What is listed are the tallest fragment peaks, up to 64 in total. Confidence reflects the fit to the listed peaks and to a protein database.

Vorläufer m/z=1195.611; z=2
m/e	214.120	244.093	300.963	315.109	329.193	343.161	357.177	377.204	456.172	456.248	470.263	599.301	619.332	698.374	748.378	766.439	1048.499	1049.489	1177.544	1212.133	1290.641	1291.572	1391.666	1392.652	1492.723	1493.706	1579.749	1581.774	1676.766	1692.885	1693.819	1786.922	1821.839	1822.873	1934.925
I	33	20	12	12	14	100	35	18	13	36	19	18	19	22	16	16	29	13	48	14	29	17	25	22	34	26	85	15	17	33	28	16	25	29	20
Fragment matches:
377.204 → y3+
619.332 → y5+
748.378 → y6+
1048.499 → y8+
1177.544 → y9+
1290.641 → y10+
1391.666 → y11+
1492.723 → y12+
1579.749 → y13+
214.120 → b2+
343.161 → b3+
456.248 → b4+
698.374 → b6+
244.093 → int. NE
357.177 → int. NEI
470.263 → int. NEIL
Match: VNEILELSTTIENWEELTEK
Conf.: 0.99
Modifications: none
Formula: C105H168N24O39
Calculated monoisotopic mass: 2389.1901 Da
Intensity explained: 61%
Observed mass: 2389.207 Da

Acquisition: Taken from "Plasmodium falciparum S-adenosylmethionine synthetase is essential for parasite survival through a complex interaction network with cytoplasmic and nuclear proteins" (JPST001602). The sample: organism: Plasmodium falciparum; strain: NF54; extract: streptavidin pull-down of biotinylated proteins; method: nanoLC-MS/MS Orbitrap Exploris 480 DDA positive mode. Cleaved with trypsin. The spectra were recorded with HCD fragmentation.